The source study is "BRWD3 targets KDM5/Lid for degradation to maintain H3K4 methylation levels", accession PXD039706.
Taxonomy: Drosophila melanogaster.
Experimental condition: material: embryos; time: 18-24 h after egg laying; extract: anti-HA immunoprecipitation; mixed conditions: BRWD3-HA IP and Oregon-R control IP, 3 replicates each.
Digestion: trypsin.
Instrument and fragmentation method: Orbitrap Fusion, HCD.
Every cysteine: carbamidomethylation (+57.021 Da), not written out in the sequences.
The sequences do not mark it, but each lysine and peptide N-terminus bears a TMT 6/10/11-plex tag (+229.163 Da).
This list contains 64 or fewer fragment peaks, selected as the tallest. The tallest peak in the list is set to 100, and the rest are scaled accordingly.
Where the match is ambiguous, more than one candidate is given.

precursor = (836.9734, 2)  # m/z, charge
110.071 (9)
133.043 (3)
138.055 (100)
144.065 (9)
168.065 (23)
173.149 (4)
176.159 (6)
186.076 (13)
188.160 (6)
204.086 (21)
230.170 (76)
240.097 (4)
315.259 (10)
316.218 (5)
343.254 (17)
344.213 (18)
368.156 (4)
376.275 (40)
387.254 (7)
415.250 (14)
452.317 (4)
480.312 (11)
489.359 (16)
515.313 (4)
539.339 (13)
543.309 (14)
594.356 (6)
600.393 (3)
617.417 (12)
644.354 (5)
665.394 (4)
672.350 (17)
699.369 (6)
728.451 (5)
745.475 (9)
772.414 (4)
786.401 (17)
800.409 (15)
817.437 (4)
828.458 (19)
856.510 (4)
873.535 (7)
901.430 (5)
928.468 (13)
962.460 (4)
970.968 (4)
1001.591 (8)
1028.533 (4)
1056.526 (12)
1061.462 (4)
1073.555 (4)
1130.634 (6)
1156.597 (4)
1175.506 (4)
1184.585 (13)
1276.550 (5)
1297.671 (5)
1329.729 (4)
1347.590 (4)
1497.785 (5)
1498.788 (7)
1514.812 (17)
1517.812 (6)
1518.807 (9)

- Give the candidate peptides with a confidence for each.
  NAQEQQQQLK
Chance of being right: 0.99
Could also be: none found

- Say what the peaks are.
  cleaved tag: 230.17
a1: 316.22
b1: 344.21
y1: 376.28
a2: 387.25
b2: 415.25
y2: 489.36
a3: 515.31
b3: 543.31
y3-NH3: 600.39
y3: 617.42
a4: 644.35
b4: 672.35
y4-NH3: 728.45
y4: 745.48
a5: 772.41
b5: 800.41
parent-NH3++: 828.46
y5-NH3: 856.51
y5: 873.54
b6: 928.47
y6: 1001.59
a7: 1028.53
b7: 1056.53
y7: 1130.63
b8: 1184.59
b9: 1297.67
y9: 1329.73

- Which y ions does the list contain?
  y1, y2, y3, y4, y5, y6, y7 and y9.

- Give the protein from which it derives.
  Vitellogenin-3 (Yp3, P06607), residues 160 to 169 (not unique: other genes encoding it, 1).

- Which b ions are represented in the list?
  b1, b2, b3, b4, b5, b6, b7, b8 and b9.

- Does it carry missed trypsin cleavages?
  It has none.